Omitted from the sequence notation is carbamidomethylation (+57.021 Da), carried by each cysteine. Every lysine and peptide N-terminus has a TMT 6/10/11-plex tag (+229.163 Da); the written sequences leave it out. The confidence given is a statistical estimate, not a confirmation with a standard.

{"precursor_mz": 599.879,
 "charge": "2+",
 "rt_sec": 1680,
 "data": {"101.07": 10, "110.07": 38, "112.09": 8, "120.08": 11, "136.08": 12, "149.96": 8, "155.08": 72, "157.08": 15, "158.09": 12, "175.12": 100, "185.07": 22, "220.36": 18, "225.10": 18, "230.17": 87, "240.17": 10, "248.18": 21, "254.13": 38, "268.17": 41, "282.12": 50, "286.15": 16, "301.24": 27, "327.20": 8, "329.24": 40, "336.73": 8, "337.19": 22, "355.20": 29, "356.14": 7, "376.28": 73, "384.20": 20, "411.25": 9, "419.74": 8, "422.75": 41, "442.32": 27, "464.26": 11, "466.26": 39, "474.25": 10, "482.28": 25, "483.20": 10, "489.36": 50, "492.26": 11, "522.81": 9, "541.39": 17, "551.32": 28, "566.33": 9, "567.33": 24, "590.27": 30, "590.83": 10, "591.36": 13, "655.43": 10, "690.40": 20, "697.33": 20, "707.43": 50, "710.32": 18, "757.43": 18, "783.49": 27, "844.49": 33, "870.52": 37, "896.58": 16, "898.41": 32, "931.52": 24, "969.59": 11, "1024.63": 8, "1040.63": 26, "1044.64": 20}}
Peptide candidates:
- VIVNQLQR: 99%
Modified residues: only the fixed ones
Formula: C50[13C]4H96N15[15N]O14
Share of listed intensity explained: 30%
Cleavages seen: 7 of 7
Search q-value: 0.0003
Protein match: DNA-directed RNA polymerase subunit beta (rpoB, A0ABX6NLD5)
Residues: 142-149
Taxon: Oceanidesulfovibrio marinus
Order not shown by the fragments: none
Peak labels: 101.07 (Imm-Q), 112.09 (Imm-R-NH3), 158.09 (y1-NH3), 175.12 (y1), 230.17 (cleaved tag), 286.15 (y2-NH3), 301.24 (a1), 327.20 (internal IVN), 329.24 (b1), 442.32 (b2), 541.39 (b3), 591.36 (parent-NH3^2), 655.43 (b4), 757.43 (y6), 783.49 (b5), 870.52 (y7), 896.58 (b6), 1024.63 (b7)

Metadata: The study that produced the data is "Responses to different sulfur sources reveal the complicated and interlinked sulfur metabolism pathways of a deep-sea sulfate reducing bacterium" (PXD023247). Sample from Oceanidesulfovibrio marinus. Recorded for this sample: run type: fraction series; strain: CS1; material: cells. Proteins were cut into peptides with trypsin. The instrument was Q Exactive Plus, and the fragmentation method was HCD.